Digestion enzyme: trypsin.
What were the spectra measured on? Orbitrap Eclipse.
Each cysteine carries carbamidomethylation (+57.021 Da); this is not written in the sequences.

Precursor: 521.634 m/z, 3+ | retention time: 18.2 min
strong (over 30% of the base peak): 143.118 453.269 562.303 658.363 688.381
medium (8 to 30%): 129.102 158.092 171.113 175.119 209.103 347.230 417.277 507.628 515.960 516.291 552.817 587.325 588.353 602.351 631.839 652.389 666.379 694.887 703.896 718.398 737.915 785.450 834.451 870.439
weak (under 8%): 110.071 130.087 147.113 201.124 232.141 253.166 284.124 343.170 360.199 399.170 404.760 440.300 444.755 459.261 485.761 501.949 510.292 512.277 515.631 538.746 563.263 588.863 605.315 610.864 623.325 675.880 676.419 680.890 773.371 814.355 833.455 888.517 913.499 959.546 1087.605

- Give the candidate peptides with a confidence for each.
  AVLRPRPDAAGVQGR - 99%

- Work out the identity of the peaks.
  143.118 [a2], 158.092 [y1-NH3], 171.113 [b2], 175.119 [y1], 232.141 [y2], 284.124 [int. PDA], 343.170 [y3-NH3], 347.230 [b6(2+)], 360.199 [y3], 440.300 [b4], 444.755 [b8-NH3(2+)], 453.269 [b8(2+)], 515.631 [p-H2O(3+)], 515.960 [p-NH3(3+)], 516.291 [y5], 552.817 [b11(2+)], 562.303 [y11(2+)], 587.325 [y6], 602.351 [b12(2+)], 631.839 [y12-NH3(2+)], 658.363 [y7], 666.379 [b13(2+)], 676.419 [b6-NH3], 688.381 [y13-NH3(2+)], 694.887 [b14(2+)], 737.915 [y14-NH3(2+)], 870.439 [y9], 959.546 [b9-NH3], 1087.605 [b11-NH3]

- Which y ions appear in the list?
  y1, y2, y3, y5, y6, y7, y9 and y11.

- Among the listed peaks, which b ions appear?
  b2, b4, b6, b8, b11, b12, b13 and b14.